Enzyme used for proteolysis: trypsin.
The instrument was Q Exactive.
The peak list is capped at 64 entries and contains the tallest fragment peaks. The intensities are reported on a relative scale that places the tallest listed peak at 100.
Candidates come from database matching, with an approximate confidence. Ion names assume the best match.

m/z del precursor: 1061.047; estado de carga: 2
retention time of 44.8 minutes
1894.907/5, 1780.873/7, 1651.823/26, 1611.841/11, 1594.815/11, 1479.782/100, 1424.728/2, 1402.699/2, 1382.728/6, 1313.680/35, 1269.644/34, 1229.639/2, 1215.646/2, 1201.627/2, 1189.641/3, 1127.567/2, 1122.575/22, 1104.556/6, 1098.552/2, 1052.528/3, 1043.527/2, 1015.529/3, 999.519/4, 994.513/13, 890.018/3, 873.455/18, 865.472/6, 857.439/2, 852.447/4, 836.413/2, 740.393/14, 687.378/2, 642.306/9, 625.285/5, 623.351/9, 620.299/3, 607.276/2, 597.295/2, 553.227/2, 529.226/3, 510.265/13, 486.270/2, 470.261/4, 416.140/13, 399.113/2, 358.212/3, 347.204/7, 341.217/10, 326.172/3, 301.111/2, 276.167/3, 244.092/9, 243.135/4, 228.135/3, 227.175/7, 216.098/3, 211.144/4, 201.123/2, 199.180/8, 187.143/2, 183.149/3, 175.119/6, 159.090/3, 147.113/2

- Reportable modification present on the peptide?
  None.

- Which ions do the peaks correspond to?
  175.119 → y1+
276.167 → y2+
347.204 → y3+
510.265 → y4+
623.351 → y5+
865.472 → y7+
994.513 → y8+
1122.575 → y9+
1269.644 → y10+
1382.728 → y11+
1479.782 → y12+
740.393 → y12++
1594.815 → y13+
1651.823 → y14+
1780.873 → y15+
1894.907 → y16+
227.175 → b2+
341.217 → b3+
470.261 → b4+
642.306 → b6+
852.447 → b8+
999.519 → b9+
1127.567 → b10+
1611.841 → b14+
1104.556 → y9-H2O+
625.285 → b6-NH3+
199.180 → a2+
1052.528 → precursor-NH3++
183.149 → int PL-CO
211.144 → int PL
216.098 → int NE-CO
228.135 → int LN
243.135 → int EI
244.092 → int NE
301.111 → int NEG
326.172 → int DPL
358.212 → int PLF
416.140 → int NEGD
486.270 → int PLFQ

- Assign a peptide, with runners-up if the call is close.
  LLNEGDPLFQEEILYATR 99%